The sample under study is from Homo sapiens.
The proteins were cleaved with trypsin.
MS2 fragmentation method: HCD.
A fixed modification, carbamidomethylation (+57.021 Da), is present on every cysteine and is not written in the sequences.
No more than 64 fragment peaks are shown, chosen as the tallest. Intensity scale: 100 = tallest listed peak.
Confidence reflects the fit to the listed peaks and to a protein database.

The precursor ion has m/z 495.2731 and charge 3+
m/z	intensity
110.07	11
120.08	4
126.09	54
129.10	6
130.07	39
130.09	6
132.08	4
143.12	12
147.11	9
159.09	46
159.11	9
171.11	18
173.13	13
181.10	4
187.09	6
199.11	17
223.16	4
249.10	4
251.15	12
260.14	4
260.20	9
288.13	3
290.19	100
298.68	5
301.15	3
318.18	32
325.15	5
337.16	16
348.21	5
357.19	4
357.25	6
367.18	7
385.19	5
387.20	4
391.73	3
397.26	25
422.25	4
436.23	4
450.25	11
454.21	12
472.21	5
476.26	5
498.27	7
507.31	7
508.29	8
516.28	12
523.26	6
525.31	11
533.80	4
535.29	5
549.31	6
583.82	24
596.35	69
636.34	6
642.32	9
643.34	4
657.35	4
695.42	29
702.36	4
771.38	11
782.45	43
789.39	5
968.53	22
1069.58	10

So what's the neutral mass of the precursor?
1482.797 Da, i.e. (m/z − 1.00728) × 3.

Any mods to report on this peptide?
Yes. The peptide carries the following: acetylation on the N-terminus.

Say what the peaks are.
110.07: H immonium; 120.08: F immonium; 129.10: y1-H2O; 130.09: y1-NH3; 143.12: a1; 147.11: y1; 159.09: W immonium; 171.11: b1; 181.10: internal PT-H2O; 199.11: internal PT; 223.16: internal HL-CO; 251.15: internal HL; 260.14: internal TW-CO; 260.20: y2; 288.13: internal TW; 290.19: a2; 298.68: y5 2+; 301.15: b2-NH3; 318.18: b2; 337.16: internal AQH; 348.21: y6 2+; 367.18: internal PTW-H2O; 385.19: internal PTW; 391.73: y7 2+; 397.26: y3; 436.23: internal VAQH; 450.25: internal AQHL; 476.26: y8-NH3 2+; 498.27: b4-H2O; 507.31: y4-H2O; 508.29: y4-NH3; 516.28: b4; 525.31: y4; 535.29: y9 2+; 583.82: y10 2+; 596.35: y5; 642.32: internal PTWSVA; 657.35: y11 2+; 695.42: y6; 702.36: b5; 771.38: b6-H2O; 782.45: y7; 789.39: b6; 968.53: y8; 1069.58: y9

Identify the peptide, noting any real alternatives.
[Acetyl]-KFPTWSVAQHLK
Probability correct: 0.99

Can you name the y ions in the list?
y1, y2, y3, y4, y5, y6, y7, y8, y9, y10 and y11.